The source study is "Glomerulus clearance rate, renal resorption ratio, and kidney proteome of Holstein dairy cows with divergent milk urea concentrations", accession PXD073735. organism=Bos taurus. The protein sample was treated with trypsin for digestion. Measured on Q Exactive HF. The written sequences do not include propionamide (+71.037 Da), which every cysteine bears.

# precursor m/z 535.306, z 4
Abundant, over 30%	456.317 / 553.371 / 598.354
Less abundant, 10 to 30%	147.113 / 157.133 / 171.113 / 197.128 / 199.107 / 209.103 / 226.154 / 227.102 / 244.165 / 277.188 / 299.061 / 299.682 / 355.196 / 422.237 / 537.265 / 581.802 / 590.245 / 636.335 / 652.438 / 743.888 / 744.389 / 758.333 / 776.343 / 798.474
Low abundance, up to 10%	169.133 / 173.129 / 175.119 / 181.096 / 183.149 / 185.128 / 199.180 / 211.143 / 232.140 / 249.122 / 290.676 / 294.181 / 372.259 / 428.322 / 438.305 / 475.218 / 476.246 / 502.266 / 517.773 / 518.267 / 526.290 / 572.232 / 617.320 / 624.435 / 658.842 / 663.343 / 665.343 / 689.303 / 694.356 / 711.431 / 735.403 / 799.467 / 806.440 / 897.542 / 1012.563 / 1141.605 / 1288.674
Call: KTLLPVPTFEDVSIPEKPK
Estimated probability: 99%
Molecular formula: C100H164N22O29 | Theoretical neutral mass: 2137.2035 Da | Bonds covered: 13 of 18 | Organism: Bos taurus | Specificity: one end was not made by the enzyme | Stretches of unproven order: K1-L4, P7-T8, P15-E16
Peak annotations:
y1: 147.113
y2: 244.165
y3: 372.259
y5: 598.354
y5++: 299.682
y6: 711.431
y7: 798.474
y8: 897.542
y9: 1012.563
y10: 1141.605
y11: 1288.674
y13++: 743.888
b4: 456.317
b5: 553.371
b5++: 277.188
b6: 652.438
y2-H2O: 226.154
y5-H2O++: 290.676
y11-NH3++: 636.335
b4-H2O: 438.305
a4: 428.322
int. PV-CO: 169.133
int. PT-CO: 171.113
int. PT-H2O: 181.096
int. LP-CO: 183.149
int. PV: 197.128
int. PT: 199.107
int. LP: 211.143
int. PE: 227.102
int. TF: 249.122
int. PVP: 294.181
int. PEK: 355.196
int. PTFE: 475.218
int. PTFED: 590.245
y13++ M+1: 744.389